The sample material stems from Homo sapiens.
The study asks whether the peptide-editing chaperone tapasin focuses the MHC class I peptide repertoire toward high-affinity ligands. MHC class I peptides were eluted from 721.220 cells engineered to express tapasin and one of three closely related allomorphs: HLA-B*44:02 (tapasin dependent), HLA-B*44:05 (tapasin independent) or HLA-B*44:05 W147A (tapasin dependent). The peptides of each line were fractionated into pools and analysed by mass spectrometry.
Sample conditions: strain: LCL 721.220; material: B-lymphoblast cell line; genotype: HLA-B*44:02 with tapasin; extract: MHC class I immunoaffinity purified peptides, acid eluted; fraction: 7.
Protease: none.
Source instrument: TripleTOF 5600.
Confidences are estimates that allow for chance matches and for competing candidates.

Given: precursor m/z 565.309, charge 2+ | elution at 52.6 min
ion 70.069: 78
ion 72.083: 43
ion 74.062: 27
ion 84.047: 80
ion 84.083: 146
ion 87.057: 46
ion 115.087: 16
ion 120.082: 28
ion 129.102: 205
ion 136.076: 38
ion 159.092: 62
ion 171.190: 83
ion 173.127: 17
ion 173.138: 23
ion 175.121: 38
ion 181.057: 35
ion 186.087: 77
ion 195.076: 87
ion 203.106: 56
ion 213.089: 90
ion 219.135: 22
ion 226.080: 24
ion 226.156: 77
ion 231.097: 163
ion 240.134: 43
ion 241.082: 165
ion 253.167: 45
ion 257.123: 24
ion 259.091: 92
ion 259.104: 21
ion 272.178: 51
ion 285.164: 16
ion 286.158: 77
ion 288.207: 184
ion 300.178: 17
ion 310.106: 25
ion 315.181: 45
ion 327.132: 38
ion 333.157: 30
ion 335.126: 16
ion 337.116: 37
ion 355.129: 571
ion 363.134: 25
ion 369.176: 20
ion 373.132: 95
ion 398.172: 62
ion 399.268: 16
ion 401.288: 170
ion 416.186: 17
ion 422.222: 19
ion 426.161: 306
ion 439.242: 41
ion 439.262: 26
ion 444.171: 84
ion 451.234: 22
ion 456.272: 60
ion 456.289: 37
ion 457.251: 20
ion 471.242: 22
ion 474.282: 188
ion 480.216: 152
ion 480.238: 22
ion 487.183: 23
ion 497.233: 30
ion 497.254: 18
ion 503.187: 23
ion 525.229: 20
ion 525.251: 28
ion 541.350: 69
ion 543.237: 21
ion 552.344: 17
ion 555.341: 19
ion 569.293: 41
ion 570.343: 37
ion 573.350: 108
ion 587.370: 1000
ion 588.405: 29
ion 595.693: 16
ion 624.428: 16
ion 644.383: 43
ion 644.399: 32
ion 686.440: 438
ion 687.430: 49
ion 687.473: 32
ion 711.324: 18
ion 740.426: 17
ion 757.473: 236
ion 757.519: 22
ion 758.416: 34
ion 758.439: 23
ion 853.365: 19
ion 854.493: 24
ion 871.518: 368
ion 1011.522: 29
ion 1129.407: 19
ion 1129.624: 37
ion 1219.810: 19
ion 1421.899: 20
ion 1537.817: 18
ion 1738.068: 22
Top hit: EENAVWIRI
Estimated probability: 99%
Mods: none
Bond coverage: 6 of 8
Neutral mass: 1128.603 Da
Annotation: [(72.083, "Imm-V"), (159.092, "Imm-W"), (186.087, "internal-NA"), (231.097, "a2+"), (241.082, "b2-H2O+"), (259.091, "b2+"), (286.158, "internal-VW"), (288.207, "y2+"), (355.129, "b3-H2O+"), (373.132, "b3+"), (401.288, "y3+"), (426.161, "b4-H2O+"), (444.171, "b4+"), (456.272, "internal-WIR"), (525.229, "b5-H2O+"), (543.237, "b5+"), (555.341, "internal-VWIR"), (570.343, "y4-NH3+"), (587.370, "y4+"), (686.440, "y5+"), (757.473, "y6+"), (854.493, "y7-NH3+"), (871.518, "y7+")]